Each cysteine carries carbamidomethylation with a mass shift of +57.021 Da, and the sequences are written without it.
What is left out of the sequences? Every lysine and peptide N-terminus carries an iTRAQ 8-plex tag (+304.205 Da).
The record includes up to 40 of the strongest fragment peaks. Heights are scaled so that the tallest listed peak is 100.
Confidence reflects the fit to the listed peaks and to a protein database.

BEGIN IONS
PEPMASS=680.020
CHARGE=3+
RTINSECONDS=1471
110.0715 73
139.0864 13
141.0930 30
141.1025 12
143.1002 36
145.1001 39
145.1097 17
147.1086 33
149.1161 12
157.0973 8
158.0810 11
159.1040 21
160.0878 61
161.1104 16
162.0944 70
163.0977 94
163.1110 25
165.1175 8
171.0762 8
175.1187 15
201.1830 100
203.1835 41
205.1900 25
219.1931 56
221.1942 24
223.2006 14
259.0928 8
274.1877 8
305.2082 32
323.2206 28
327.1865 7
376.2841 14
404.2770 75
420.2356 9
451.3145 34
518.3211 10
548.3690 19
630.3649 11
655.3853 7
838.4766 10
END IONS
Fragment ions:
m/z 404.2770: b1+
m/z 110.0715: immonium H
m/z 451.3145: y1+
m/z 376.2841: a1+
m/z 630.3649: b3+
m/z 838.4766: y4+
Sequence: VPENTM[Oxidation]HAMQQK
Estimated confidence: medium
Other candidates: VPENTMHAM[Oxidation]QQK, very low
Observed mass: 2037.038 Da

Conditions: The sample is from Homo sapiens. Sample details: material: uterosacral ligament connective tissue. The peptides result from digestion with trypsin. The data come from Q Exactive.